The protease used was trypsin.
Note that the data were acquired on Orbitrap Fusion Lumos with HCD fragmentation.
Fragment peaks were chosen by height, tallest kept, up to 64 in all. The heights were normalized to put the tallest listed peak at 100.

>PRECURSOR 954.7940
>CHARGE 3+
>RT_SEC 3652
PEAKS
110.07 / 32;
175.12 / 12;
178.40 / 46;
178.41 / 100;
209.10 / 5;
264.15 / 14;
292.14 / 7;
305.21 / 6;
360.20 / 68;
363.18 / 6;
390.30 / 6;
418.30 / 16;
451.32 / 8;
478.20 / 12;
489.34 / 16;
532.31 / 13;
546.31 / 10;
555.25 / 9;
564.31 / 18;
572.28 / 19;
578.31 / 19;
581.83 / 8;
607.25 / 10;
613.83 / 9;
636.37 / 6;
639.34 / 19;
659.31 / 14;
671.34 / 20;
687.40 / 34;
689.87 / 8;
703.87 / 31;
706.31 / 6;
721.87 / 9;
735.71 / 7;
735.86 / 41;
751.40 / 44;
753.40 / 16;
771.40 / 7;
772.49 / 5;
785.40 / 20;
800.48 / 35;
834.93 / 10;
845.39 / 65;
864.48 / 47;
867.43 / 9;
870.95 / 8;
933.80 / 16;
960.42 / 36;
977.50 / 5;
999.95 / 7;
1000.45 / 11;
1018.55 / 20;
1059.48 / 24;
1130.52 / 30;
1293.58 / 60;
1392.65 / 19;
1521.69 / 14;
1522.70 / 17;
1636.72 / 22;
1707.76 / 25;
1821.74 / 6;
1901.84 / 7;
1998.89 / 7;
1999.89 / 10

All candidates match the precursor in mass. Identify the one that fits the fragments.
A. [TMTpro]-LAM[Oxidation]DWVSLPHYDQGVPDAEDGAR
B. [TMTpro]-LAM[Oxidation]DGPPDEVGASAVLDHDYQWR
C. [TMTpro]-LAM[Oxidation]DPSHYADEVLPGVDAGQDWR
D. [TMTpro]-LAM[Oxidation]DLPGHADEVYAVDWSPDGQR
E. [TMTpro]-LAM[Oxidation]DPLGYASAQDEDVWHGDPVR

Option D, [TMTpro]-LAM[Oxidation]DLPGHADEVYAVDWSPDGQR. The number of matched b and y ions is 5 for A, 5 for B, 5 for C, 27 for D and 7 for E.

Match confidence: confident
Marked peaks: 360.20: y3 | 845.39: y7 | 1293.58: y11 | 864.48: b5 | 751.40: b4 | 735.86: b11 2+ | 960.42: y8 | 800.48: b5-CH4SO | 687.40: b4-CH4SO | 110.07: imm. H | 1130.52: y10 | 1707.76: y15 | 1059.48: y9 | 1636.72: y14 | 671.34: b10 2+ | 1018.55: b7 | 785.40: b12 2+ | 1392.65: y12 | 572.28: y5 | 578.31: b8 2+ | 1522.70: y13 M+1 | 489.34: b2 | 418.30: b1 | 1521.69: y13 | 659.31: y6 | 478.20: internal PGHAD | 175.12: y1 | 1000.45: y18 2+ M+1 | 1999.89: y18 M+1 | 607.25: internal PGHADE | 555.25: y5-NH3 | 613.83: b9 2+ | 1998.89: y18 | 292.14: internal PGH | 1901.84: y17 | 999.95: y18 2+ | 363.18: internal PGHA | 636.37: b3 | 390.30: a1 | 305.21: whole tag | 209.10: internal HA